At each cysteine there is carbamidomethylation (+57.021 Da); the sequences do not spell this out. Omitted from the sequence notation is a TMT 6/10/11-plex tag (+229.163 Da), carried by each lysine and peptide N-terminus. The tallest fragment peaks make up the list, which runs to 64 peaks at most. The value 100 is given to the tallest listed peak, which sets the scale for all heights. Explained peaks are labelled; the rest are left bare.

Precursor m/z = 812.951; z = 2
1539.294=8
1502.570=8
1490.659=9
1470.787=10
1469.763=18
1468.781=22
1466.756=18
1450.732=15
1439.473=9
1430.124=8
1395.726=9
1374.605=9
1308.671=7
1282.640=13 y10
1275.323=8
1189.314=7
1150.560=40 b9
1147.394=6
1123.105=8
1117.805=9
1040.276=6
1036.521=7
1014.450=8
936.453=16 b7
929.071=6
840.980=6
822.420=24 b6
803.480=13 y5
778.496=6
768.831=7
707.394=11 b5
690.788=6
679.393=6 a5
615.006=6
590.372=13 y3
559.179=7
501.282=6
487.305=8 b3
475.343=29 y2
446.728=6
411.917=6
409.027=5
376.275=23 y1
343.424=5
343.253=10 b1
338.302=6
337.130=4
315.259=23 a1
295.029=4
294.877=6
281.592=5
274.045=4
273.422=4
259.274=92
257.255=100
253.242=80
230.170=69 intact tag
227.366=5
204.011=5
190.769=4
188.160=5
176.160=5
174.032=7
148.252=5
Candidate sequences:
- IGSGYDNVDVK (confidence 99%)
PTMs: only the fixed ones
Molecular formula: C66[13C]8H119N15[15N]2O23
Monoisotopic mass: 1623.8874 Da
Bond coverage: 8 of 10
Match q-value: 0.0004
Protein match: C-terminal-binding protein 2 (MGAL_10B051671, A0A8B6H0Z8)
Order taken from the database: G2-S3, G4-Y5

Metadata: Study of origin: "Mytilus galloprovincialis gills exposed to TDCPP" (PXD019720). Organism: Mytilus galloprovincialis. The sample: run type: fraction series; material: gills; mixed conditions: control, solvent control (acetone) and TDCPP 10 µg/L at 7 and 28 days; extract: high pH reversed-phase peptide fraction; fraction: fraction 3. The proteins were cleaved with trypsin. MS/MS acquired on LTQ Orbitrap Elite.